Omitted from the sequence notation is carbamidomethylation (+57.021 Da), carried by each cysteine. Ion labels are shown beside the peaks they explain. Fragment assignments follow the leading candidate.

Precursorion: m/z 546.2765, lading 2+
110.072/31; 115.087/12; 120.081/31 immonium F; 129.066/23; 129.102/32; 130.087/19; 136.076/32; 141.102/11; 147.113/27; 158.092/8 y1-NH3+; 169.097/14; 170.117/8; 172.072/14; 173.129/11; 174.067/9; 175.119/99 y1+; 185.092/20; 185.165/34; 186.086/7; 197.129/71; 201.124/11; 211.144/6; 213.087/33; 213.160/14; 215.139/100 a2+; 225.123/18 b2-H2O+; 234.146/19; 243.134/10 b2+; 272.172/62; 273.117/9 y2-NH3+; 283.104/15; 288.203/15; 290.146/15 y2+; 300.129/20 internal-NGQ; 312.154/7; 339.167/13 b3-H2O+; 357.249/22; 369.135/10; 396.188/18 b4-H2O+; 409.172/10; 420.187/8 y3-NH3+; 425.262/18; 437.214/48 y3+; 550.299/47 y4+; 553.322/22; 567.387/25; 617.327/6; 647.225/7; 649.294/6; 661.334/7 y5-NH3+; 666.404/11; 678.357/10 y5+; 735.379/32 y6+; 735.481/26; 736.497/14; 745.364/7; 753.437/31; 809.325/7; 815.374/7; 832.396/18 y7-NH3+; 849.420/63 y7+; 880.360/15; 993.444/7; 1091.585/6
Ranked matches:
* EINGQIFDR | 99%
Theoretical neutral mass: 1090.5407 Da; Backbone bonds with an ion: 7 of 8; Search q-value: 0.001; Observed mass: 1090.538 Da; Order not fixed by the main ion series: E1-I2

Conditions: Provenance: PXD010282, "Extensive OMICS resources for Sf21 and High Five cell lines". Species in the dataset: Spodoptera frugiperda and Trichoplusia ni. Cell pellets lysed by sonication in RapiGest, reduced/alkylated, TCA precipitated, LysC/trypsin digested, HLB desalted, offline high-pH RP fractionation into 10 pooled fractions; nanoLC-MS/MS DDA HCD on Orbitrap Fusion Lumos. The sample: strain: Sf21; material: cells; extract: tryptic peptides, high pH reversed-phase prefractionated; method: MaxQuant Andromeda peak list, HCD FTMS. Enzyme: trypsin. Fragment peaks have been charge-reduced to 1+ wherever their charge could be determined.